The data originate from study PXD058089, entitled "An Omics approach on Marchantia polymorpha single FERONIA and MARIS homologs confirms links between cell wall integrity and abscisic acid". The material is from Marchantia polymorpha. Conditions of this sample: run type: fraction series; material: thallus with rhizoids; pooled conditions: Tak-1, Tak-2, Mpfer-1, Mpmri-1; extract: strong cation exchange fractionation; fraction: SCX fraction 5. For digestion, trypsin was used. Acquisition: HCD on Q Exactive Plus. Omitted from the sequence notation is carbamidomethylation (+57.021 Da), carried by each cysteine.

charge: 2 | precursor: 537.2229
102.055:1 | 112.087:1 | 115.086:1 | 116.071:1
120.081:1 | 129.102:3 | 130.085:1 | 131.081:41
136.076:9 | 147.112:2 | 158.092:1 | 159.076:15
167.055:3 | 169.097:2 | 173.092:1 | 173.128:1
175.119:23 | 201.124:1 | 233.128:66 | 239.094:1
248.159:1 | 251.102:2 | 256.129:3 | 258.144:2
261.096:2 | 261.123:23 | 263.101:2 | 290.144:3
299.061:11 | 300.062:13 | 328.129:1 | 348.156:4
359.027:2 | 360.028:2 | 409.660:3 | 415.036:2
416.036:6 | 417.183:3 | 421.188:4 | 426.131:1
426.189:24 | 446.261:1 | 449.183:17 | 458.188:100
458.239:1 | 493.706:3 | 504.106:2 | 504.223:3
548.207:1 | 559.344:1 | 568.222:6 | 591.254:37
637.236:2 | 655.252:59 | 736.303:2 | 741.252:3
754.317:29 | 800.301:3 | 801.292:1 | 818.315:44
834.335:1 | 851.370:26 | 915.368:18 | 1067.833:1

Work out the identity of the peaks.
112.087 (imm(R-NH3)); 131.081 (a2); 136.076 (imm(Y)); 158.092 (y1-NH3); 159.076 (b2); 169.097 (internal AP); 175.119 (y1); 233.128 (internal PY-CO); 251.102 (internal YS); 256.129 (b3); 261.123 (internal PY); 290.144 (y2); 328.129 (y5^2); 348.156 (internal PYS); 409.660 (y6^2); 421.188 (y3); 426.189 (y7-CH4SO^2); 449.183 (y7-H2O^2); 458.188 (y7^2); 493.706 (y8^2); 504.223 (y4-CH4SO); 568.222 (y4); 591.254 (y5-CH4SO); 637.236 (y5-H2O); 655.252 (y5); 741.252 (internal PYSM[Oxidation]MD); 754.317 (y6-CH4SO); 800.301 (y6-H2O); 801.292 (y6-NH3); 818.315 (y6); 851.370 (y7-CH4SO); 915.368 (y7)

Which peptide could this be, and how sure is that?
{"SAPYSM[Oxidation]MDR": 0.98}

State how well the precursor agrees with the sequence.
The calculated m/z is 537.2232, so the error is -0.5 ppm.